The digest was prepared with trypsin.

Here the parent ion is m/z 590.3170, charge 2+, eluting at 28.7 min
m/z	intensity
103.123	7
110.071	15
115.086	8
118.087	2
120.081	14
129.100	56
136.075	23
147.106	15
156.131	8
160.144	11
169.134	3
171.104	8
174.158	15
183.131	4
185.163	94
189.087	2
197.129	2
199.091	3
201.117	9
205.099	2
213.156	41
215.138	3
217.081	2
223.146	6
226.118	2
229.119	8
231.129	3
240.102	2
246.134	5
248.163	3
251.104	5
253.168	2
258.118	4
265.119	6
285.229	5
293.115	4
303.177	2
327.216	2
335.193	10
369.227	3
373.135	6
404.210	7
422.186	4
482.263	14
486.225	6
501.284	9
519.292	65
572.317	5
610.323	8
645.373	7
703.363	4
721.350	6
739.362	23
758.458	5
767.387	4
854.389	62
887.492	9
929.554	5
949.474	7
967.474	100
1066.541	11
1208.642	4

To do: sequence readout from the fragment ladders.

The 2+ precursor at m/z 590.3170 corresponds to a neutral mass of 1178.619 Da.

y ladder, starting at 19.018 for water plus a proton, read from the C-terminus:
y2 248.163: +229.145 = a gap (could be K + T, in either order)
y3 335.193: +87.030 = S
y4 482.263: +147.070 = F
y5 610.323: +128.060 = Q
y6 739.362: +129.039 = E
y7 854.389: +115.027 = D
y8 967.474: +113.085 = L/I
y9 1066.541: +99.067 = V
Mass difference, last y ion to MH+: 113.09 = L/I

The steps fix LVLDEQFS(229.145 Da), where a mass stands for residues that they leave open. Each L may be isoleucine.

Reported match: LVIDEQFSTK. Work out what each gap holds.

229.145 Da is TK, whose residues add up to 229.143.
Peptide mass: 1178.618 Da (calculated).

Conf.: firm
Peak labels:
* 967.474 = y8
* 185.163 = a2
* 854.389 = y7
* 739.362 = y6
* 482.263 = y4
* 120.081 = immonium F
* 1066.541 = y9
* 335.193 = y3
* 610.323 = y5
* 229.119 = internal-ID
* 721.350 = y6-H2O
* 373.135 = internal-DEQ
* 248.163 = y2
* 189.087 = internal-ST